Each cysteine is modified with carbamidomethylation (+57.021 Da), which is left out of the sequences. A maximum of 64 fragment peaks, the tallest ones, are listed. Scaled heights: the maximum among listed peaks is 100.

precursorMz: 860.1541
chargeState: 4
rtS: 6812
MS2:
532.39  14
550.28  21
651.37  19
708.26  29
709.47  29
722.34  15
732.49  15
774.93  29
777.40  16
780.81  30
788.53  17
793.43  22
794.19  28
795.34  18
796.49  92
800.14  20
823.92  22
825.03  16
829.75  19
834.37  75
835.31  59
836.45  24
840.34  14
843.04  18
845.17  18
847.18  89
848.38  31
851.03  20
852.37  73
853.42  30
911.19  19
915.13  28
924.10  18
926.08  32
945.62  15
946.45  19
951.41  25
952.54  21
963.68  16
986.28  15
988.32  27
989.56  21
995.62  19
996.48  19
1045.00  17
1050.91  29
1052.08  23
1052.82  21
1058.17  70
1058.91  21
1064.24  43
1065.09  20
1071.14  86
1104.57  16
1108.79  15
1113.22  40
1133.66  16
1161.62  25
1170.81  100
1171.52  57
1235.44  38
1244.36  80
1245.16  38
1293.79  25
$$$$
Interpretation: TFSGATLQIDGVDNQTGHEPGVDFVGSGTNFNR
Assignment confidence: 90%
Modifications: none; Chemical formula: C147H221N43O53; Theoretical neutral mass: 3436.5920 Da; Mass error: -1.4 ppm; Bond coverage: 7 of 32; Protein: HSac2 domain-containing protein (CGI_10014127, K1PH90); Residues: 19-51; Taxon: Magallana gigas
Interpreted peaks:
550.28  y4
651.37  y5
708.26  y6
852.37  y8
951.41  y9
1113.22  b22++
1170.81  b23++
1244.36  b24++
1293.79  b25++

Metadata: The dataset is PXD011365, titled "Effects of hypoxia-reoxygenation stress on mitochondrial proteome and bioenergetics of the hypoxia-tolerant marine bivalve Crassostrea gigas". Biological source: Magallana gigas. Experimental condition: material: gill mitochondria; extract: phosphoprotein-enriched mitochondrial proteins. Protease used: trypsin. Ions fragmented via CID. MS2 resolution: low (0.5 m/z tolerance).